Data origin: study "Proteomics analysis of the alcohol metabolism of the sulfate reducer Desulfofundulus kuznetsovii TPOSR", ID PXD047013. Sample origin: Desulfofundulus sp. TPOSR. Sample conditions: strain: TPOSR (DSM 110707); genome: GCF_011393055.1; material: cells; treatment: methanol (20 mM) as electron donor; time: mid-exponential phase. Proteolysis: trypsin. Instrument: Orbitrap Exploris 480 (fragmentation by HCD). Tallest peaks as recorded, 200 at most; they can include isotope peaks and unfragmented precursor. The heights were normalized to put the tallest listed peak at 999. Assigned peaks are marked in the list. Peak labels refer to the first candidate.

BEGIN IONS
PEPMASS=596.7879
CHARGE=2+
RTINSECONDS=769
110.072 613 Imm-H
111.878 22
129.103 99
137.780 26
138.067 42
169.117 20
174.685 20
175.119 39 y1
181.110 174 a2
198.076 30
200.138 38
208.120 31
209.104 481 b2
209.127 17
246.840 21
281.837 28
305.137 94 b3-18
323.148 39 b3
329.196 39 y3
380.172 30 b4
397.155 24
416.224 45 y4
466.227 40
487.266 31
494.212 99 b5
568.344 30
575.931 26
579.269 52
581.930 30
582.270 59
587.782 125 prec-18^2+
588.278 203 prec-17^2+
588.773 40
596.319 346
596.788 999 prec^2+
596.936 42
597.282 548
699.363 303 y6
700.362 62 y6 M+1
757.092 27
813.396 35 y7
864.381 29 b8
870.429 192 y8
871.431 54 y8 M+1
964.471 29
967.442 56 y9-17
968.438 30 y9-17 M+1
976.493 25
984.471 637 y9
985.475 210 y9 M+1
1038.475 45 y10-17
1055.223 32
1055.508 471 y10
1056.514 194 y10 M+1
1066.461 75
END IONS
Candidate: HANGNPWSGPR
ID confidence: very strong, 99%
Monoisotopic mass: 1191.5534 Da; Mass error: +6.6 ppm; Bond coverage: 8 of 10; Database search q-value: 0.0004; Measured neutral mass: 1191.561 Da; Cleavage: one end was not made by the enzyme; Order taken from the database: P6-W7, G9-P10